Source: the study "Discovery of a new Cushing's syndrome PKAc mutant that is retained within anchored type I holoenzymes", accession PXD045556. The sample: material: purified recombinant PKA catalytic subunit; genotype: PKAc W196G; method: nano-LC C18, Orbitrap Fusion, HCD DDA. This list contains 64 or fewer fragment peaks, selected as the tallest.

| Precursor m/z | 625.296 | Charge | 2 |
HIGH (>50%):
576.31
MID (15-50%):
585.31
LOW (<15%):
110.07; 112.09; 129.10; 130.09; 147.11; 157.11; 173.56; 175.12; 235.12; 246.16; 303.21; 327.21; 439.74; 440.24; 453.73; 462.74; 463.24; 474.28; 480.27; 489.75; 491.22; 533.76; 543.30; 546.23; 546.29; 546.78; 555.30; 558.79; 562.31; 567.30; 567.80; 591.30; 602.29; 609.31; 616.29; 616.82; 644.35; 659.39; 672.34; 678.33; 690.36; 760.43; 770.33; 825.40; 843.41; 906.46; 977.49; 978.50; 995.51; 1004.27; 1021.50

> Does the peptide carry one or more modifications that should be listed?
Yes, it is modified: phosphorylation on S5.

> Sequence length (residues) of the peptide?
Its length is 10 residues.

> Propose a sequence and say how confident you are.
IGRFS[+79.9663]EPHAR - secure

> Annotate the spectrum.
175.12	y1
246.16	y2
480.27	y4
609.31	y5
327.21	b3
474.28	b4
770.33	b6
157.11	y1-H2O
463.24	y4-NH3
591.30	y5-H2O
678.33	y6-H3PO4
825.40	y7-H3PO4
543.30	b5-H3PO4
672.34	b6-H3PO4
906.46	b8-H3PO4
453.73	b8-H3PO4 2+
977.49	b9-H3PO4
576.31	p-H3PO4 2+
616.29	p-H2O 2+
235.12	internal PH
110.07	immonium H
112.09	immonium R-NH3

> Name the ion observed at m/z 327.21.
The identity of the m/z 327.21 peak is b3: the first 3 residues (IGR), charge 1+.

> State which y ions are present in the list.
y1, y2, y4 and y5.

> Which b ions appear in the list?
b3, b4 and b6.